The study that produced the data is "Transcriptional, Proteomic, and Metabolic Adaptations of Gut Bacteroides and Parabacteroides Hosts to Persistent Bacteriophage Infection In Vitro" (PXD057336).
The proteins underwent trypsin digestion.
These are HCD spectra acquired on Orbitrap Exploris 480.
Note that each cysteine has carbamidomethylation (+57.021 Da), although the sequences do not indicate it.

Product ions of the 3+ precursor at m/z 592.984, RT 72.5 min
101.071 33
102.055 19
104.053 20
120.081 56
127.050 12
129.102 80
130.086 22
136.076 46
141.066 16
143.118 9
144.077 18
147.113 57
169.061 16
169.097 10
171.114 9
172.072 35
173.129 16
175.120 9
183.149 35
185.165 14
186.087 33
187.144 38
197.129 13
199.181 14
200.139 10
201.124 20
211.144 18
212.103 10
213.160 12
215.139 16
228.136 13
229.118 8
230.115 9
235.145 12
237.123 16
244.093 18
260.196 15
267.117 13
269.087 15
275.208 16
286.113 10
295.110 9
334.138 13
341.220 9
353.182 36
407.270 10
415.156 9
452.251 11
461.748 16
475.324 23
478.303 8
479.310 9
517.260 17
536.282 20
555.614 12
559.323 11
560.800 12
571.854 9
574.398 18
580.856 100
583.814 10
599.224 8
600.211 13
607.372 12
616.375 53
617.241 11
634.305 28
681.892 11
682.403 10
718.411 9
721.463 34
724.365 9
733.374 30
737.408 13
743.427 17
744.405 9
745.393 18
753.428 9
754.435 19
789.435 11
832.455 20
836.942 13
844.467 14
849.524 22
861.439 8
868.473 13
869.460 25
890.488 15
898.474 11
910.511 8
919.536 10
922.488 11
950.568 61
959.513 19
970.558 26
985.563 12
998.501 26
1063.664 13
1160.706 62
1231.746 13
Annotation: y1 at 147.113, y2 at 275.208, y4 at 475.324, y5 at 574.398, y6 at 721.463, y7 at 849.524, y8 at 950.568, y9 at 1063.664, y10 at 1160.706, y10²⁺ at 580.856, y11 at 1231.746, y11²⁺ at 616.375, y12²⁺ at 681.892, b2 at 172.072, b3 at 286.113, b4 at 415.156, b6 at 617.241, y1-H2O at 129.102, y1-NH3 at 130.086, y10-H2O²⁺ at 571.854, y11-H2O²⁺ at 607.372, y13-H2O²⁺ at 737.408, b3-NH3 at 269.087, b6-H2O at 599.224, b6-NH3 at 600.211, a2 at 144.077, imm Q at 101.071, imm E at 102.055, imm M at 104.053, imm F at 120.081
Call: NGNEMAPITQFVSIKK
Estimated probability: 99%
Calculated mass: 1775.9240 Da
Explained intensity: 44%
Backbone bonds with an ion: 13 of 15
Order not fixed by the main ion series: N1-G2, S13-I14